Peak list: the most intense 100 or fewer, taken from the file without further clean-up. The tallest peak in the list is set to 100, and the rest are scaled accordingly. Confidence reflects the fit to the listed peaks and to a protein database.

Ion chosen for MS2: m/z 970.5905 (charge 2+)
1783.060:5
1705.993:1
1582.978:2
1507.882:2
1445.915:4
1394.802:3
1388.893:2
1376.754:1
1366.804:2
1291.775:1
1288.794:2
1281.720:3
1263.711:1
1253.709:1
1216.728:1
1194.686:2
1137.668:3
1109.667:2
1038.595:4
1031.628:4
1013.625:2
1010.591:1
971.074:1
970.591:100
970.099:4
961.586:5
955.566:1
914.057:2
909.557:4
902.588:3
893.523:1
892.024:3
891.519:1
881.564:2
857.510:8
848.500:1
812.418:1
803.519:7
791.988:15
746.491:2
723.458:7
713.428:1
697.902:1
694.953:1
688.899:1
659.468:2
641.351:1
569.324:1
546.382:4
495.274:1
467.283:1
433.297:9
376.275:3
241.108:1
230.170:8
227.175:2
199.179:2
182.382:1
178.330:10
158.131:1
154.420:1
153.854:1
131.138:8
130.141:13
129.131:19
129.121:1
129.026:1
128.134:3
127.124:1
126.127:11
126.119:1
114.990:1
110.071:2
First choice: LLMHGK[+229.1629]EVGSIIGK[+229.1629] (confident)
PTMs: a TMT 6/10/11-plex tag on K6 and a TMT 6/10/11-plex tag on K14
Calculated mass: 1939.1694 Da
Intensity explained: 87%
Bonds covered: 13 of 13
Precursor neutral mass: 1939.166 Da
Order taken from the database: none
Identified fragments: 110.071 Imm-H, 126.119 tag reporter, 126.127 tag reporter, 127.124 tag reporter, 128.134 tag reporter, 129.131 tag reporter, 130.141 tag reporter, 131.138 tag reporter, 199.179 a2+, 227.175 b2+, 230.170 tag ion, 376.275 y1+, 433.297 y2+, 467.283 a4+, 495.274 b4+, 546.382 y3+, 659.468 y4+, 688.899 b11-H2O++, 694.953 y9++, 697.902 b11++, 723.458 y10++, 746.491 y5+, 791.988 y11++, 803.519 y6+, 848.500 y12-H2O++, 857.510 y12++, 881.564 a6+, 902.588 y7+, 909.557 b6+, 914.057 y13++, 961.586 p-H2O++, 970.591 p++, 1013.625 y8-H2O+, 1031.628 y8+, 1038.595 b7+, 1109.667 a8+, 1137.668 b8+, 1194.686 b9+, 1263.711 b10-H2O+, 1281.720 b10+, 1366.804 a11+, 1388.893 y9+, 1394.802 b11+, 1445.915 y10+, 1507.882 b12+, 1582.978 y11+

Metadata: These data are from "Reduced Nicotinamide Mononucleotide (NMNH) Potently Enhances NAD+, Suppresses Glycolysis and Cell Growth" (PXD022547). Sample source (organism): Homo sapiens. Proteins extracted in 8 M urea, reduced, alkylated, trypsin digested 14 h, TMT sixplex labelled, pooled, desalted, HPLC fractionated; nano-LC-MS/MS on Orbitrap Fusion Lumos in data-dependent acquisition. Recorded for this sample: material: cultured cells. Digest: trypsin. Precursors were fragmented using HCD; instrument: Orbitrap Fusion Lumos.